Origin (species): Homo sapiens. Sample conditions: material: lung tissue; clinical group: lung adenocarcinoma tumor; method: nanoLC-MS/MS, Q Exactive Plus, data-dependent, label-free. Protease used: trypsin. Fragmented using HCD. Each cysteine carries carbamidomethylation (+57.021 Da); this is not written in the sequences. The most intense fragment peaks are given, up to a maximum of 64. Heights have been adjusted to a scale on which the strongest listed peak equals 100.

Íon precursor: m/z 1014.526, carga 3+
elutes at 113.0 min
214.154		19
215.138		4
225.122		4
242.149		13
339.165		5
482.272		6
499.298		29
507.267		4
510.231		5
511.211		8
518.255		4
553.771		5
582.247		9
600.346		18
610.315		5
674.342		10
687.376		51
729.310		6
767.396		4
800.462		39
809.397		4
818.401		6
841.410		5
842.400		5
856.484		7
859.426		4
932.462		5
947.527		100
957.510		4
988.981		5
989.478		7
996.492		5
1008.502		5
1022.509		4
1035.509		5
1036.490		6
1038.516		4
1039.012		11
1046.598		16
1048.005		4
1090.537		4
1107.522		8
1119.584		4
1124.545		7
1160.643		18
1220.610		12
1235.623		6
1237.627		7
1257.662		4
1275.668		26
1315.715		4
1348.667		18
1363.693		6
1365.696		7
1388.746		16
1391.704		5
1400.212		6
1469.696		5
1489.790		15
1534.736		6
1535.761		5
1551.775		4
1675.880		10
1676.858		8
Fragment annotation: 947.527 y8 | 687.376 y6 | 800.462 y7 | 499.298 y4 | 1275.668 y11 | 214.154 a2 | 1348.667 b13-NH3 | 600.346 y5 | 1160.643 y10 | 1388.746 y12 | 1046.598 y9 | 1489.790 y13 | 242.149 b2 | 1220.610 b12-NH3 | 1039.012 b19-NH3^2 | 1675.880 y14 | 674.342 b13-H2O^2 | 582.247 b6-NH3 | 511.211 b5-NH3 | 1107.522 b11-NH3 | 1124.545 b11 | 1237.627 b12 | 1365.696 b13 | 989.478 b18-NH3^2 | 482.272 y4-NH3 | 1400.212 y25^2 | 1534.736 b14-NH3 | 818.401 b15-NH3^2 | 1036.490 b10-NH3 | 510.231 b5-H2O | 932.462 b17-NH3^2 | 339.165 b3-NH3 | 610.315 b12-H2O^2 | 988.981 b18-H2O^2 | 553.771 b11-H2O^2 | 841.410 b8-H2O | 1391.704 y25-NH3^2 | 1035.509 b10-H2O | 842.400 b8-NH3 | 1257.662 y11-H2O | 518.255 b10-H2O^2 | 859.426 b8 | 215.138 int(TL) | 1038.516 b19-H2O^2 | 225.122 b2-NH3 | 1551.775 b14
Sequence: QLNGDAFIGHALQWTLDNVFLSTPNLR selected as M+1
Estimated probability: 90%
PTMs: none
Elemental formula: C138H210N38O40
Protein's organism: Homo sapiens
Observed mass: 3040.556 Da (M+1 peak)